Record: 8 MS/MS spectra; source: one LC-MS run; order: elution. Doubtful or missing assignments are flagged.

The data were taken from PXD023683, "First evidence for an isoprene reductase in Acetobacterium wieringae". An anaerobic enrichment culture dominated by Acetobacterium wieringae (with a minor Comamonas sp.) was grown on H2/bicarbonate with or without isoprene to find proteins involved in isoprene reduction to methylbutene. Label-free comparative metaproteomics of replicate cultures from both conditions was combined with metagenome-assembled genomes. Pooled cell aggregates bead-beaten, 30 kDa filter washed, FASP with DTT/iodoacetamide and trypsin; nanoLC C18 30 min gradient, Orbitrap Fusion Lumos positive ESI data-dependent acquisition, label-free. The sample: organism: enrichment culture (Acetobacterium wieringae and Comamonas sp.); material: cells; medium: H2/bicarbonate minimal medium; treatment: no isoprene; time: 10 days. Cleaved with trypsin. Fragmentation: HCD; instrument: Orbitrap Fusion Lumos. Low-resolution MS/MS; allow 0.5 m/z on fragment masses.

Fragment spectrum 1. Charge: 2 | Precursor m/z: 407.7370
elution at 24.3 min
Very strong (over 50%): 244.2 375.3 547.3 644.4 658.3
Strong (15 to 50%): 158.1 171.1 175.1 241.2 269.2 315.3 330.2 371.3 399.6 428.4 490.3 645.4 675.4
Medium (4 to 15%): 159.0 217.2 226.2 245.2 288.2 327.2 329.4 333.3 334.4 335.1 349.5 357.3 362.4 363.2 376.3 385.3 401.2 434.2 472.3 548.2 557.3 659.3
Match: AVSEIAPK
ID confidence: 90%
Precursor neutral mass: 813.459 Da
Annotation: 244.2 = y(2), 315.3 = y(3), 428.4 = y(4), 557.3 = y(5), 644.4 = y(6), 171.1 = b(2), 226.2 = y(2)-H2O, 472.3 = a(5), 645.4 = y(6)+i

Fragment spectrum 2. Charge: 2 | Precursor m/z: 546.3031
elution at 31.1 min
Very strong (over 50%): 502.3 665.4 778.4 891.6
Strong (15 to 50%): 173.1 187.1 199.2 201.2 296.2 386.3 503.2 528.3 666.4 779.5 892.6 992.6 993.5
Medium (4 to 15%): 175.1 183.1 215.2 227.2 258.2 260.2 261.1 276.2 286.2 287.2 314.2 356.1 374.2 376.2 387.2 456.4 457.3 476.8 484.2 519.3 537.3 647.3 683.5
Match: VTILYPEEK
ID confidence: 98%
Precursor neutral mass: 1090.592 Da
Annotation: 276.2 = y(2), 502.3 = y(4), 665.4 = y(5), 778.4 = y(6), 891.6 = y(7), 992.6 = y(8), 201.2 = b(2), 314.2 = b(3), 258.2 = y(2)-H2O, 484.2 = y(4)-H2O, 647.3 = y(5)-H2O, 183.1 = b(2)-H2O, 296.2 = b(3)-H2O, 173.1 = a(2), 286.2 = a(3), 537.3 = prec-H2O^2, 503.2 = y(4)+i, 666.4 = y(5)+i, 779.5 = y(6)+i, 892.6 = y(7)+i, 993.5 = y(8)+i

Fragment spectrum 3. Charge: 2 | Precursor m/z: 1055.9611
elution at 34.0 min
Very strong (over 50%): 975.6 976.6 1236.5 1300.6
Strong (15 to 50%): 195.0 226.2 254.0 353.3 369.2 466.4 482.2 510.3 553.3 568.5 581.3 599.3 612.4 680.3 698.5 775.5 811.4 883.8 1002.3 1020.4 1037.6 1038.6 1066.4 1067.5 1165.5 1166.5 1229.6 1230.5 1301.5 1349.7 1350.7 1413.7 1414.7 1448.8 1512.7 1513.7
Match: none found
Precursor neutral mass: 2109.908 Da

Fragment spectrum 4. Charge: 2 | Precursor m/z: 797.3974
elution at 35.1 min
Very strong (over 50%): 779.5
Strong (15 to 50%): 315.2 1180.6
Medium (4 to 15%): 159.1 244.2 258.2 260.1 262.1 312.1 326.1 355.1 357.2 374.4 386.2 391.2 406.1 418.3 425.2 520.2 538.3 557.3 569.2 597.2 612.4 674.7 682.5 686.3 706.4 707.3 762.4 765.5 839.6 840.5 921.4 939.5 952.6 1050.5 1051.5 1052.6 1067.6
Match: WAGVLQQELGSDYK
ID confidence: 95%
Precursor neutral mass: 1592.780 Da
Annotation: 425.2 = y(3), 569.2 = y(5), 682.5 = y(6), 939.5 = y(8), 1067.6 = y(9), 1180.6 = y(10), 258.2 = b(2), 315.2 = b(3), 921.4 = y(8)-H2O, 1050.5 = y(9)-NH3, 765.5 = b(7)-H2O, 386.2 = a(4)

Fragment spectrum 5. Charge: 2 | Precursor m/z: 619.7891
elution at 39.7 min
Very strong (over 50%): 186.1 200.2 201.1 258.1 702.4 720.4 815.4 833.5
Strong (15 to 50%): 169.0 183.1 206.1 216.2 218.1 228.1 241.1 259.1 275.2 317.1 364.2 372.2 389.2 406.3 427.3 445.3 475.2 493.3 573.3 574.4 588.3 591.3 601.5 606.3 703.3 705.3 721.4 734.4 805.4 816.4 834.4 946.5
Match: QVSFEELMGQA
ID confidence: 95%
Precursor neutral mass: 1237.564 Da
Annotation: 218.1 = y(2), 275.2 = y(3), 406.3 = y(4), 228.1 = b(2), 591.3 = b(5), 720.4 = b(6), 833.5 = b(7), 201.1 = y(2)-NH3, 258.1 = y(3)-NH3, 389.2 = y(4)-NH3, 445.3 = b(4)-NH3, 573.3 = b(5)-H2O, 574.4 = b(5)-NH3, 702.4 = b(6)-H2O, 815.4 = b(7)-H2O, 946.5 = b(8)-H2O, 200.2 = a(2), 805.4 = a(7), 721.4 = b(6)+i, 816.4 = b(7)-H2O+i, 834.4 = b(7)+i

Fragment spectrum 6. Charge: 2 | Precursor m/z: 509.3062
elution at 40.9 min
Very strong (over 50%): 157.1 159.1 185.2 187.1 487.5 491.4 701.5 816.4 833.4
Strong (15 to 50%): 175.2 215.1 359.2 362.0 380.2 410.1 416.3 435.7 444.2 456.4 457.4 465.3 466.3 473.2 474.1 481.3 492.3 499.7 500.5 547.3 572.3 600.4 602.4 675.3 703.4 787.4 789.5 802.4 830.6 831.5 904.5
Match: unknown
Precursor neutral mass: 1016.598 Da

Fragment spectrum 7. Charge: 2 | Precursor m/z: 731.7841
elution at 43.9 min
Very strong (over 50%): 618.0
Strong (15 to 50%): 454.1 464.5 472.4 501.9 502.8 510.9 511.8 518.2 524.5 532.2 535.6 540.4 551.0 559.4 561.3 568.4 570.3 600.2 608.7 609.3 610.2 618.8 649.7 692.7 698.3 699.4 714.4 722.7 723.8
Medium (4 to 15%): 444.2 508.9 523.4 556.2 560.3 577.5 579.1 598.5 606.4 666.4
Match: unassigned
Precursor neutral mass: 1461.554 Da

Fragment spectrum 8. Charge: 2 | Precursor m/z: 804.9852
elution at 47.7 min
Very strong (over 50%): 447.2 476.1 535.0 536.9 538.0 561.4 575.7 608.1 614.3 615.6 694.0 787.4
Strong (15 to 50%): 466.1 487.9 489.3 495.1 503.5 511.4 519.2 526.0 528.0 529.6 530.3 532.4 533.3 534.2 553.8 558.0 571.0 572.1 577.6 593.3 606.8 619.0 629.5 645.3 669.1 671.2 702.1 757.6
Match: unassigned
Precursor neutral mass: 1607.956 Da